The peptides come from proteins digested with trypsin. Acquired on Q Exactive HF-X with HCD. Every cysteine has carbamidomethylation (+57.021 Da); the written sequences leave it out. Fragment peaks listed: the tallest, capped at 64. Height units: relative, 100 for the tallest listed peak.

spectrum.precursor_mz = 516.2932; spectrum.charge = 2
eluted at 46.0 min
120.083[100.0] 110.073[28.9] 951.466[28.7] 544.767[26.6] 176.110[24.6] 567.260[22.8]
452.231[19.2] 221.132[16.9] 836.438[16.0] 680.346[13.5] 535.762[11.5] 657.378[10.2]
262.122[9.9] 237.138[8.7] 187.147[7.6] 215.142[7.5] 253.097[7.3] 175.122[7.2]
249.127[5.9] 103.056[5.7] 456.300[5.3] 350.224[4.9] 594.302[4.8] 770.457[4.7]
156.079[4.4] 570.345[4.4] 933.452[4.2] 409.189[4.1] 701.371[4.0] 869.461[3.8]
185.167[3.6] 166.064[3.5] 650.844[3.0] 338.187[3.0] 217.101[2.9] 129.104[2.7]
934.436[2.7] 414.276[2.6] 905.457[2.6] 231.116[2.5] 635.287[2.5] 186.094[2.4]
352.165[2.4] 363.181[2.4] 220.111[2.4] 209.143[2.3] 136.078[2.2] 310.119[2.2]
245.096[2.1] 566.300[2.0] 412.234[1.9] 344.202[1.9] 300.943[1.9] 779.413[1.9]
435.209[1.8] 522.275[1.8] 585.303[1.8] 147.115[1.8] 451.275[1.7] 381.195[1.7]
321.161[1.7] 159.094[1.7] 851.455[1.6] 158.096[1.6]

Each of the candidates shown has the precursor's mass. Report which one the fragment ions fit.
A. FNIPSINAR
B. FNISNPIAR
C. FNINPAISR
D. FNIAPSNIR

FNISNPIAR, labeled B. Match counts for b and y ions: 4 for A, 6 for B, 4 for C and 4 for D.

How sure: 99%
Ions assigned: 120.083 = Imm-F, 158.096 = y1-NH3, 175.122 = y1, 245.096 = b2-NH3, 262.122 = b2, 456.300 = y4, 570.345 = y5, 657.378 = y6, 770.457 = y7